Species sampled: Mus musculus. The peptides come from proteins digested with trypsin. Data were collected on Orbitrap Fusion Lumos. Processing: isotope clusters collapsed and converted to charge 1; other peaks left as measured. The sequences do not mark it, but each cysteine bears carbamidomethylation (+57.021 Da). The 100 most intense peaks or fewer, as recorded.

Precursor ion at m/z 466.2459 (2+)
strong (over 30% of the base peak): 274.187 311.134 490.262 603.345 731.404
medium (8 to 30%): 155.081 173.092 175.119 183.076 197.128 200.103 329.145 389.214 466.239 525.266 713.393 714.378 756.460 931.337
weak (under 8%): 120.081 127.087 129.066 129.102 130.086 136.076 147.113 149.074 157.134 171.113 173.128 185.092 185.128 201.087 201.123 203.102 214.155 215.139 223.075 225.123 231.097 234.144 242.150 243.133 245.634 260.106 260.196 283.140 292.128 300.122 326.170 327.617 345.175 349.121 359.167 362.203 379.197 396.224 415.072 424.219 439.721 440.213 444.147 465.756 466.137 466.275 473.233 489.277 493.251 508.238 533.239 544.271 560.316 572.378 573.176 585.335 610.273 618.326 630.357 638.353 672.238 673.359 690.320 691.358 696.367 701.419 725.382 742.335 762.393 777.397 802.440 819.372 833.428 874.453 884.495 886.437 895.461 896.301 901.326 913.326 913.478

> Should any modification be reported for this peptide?
No reportable modification.

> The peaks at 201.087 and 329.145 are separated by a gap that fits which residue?
The two peaks differ by 128.058; this matches glutamine (Q), residue mass 128.059.

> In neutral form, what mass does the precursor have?
Result 930.477 Da; calc: (m/z − 1.00728) × 2.

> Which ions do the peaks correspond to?
y1 +R (175.119), y2 +V (274.187), y3 +D (389.214), y4 +T (490.262), y4^2+ (245.634), y5 +I (603.345), y6 +Q (731.404), y7 +A (802.440), b2 +EA (201.087), b3 +Q (329.145), y4-NH3 (473.233), y5-H2O (585.335), y6-H2O (713.393), y6-NH3 (714.378), b2-H2O (183.076), b3-H2O (311.134), b4-H2O (424.219), b5-H2O (525.266), a2 (173.092), int(IT-H2O) (197.128), int(AQ) (200.103), int(QI-CO) (214.155), int(IT) (215.139), int(QI) (242.150)

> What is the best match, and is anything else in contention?
EAQITDVR
Probability correct: 99%
Other possibilities: nothing close

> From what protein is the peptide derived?
Keratin, type I cytoskeletal 9 (KRT9, P35527, Homo sapiens), residues 420 to 427.

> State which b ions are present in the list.
b2 and b3.

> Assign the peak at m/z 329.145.
The peak at m/z 329.145 belongs to b3, i.e. the first 3 residues (EAQ), charge 1+.